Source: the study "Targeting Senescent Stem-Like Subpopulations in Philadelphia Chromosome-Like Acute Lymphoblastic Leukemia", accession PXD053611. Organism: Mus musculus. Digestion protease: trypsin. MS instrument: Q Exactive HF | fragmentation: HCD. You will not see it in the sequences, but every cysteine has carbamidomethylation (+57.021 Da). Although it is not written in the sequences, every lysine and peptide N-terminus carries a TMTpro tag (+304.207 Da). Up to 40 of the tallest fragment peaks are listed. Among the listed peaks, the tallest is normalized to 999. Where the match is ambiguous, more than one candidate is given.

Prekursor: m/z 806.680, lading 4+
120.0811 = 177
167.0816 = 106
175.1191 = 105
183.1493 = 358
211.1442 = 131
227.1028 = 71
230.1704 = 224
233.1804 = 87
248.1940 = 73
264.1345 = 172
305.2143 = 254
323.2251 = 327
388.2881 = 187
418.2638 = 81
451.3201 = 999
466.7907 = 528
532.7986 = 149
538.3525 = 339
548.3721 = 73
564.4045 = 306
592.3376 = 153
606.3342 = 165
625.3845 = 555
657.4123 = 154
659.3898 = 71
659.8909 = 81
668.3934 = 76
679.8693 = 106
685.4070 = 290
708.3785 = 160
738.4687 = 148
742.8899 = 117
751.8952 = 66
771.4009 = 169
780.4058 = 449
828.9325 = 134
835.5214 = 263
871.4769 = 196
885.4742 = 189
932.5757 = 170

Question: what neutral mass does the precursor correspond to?
(m/z − 1.00728) × 4 = 3222.691 Da.

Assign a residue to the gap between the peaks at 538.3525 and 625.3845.
The gap comes to 87.0320. The residue that fits is serine (S), residue mass 87.0320.

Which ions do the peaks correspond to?
mz,ion
451.3201,y1
538.3525,y2
625.3845,y3
738.4687,y4
835.5214,y5
418.2638,y5++
932.5757,y6
466.7907,y6++
685.4070,b3
532.7986,b7++
606.3342,b8++
679.8693,b9++
708.3785,b10++
751.8952,b11++
780.4058,b12++
828.9325,b13++
885.4742,b14++
742.8899,b11-H2O++
771.4009,b12-H2O++
657.4123,a3
183.1493,PI-CO internal
211.1442,PI internal
120.0811,imm. F
305.2143,whole tag

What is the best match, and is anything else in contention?
RSHPPANFFGSGPILQNS(ph)PPLSSK
Estimated confidence: 0.99

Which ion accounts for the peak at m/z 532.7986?
The ion b7++ gives the peak at m/z 532.7986; it corresponds to the first 7 residues (RSHPPAN), charge 2+.

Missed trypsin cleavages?
It contains 1, located after R1.

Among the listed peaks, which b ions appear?
b3, b7, b8, b9, b10, b11, b12, b13 and b14.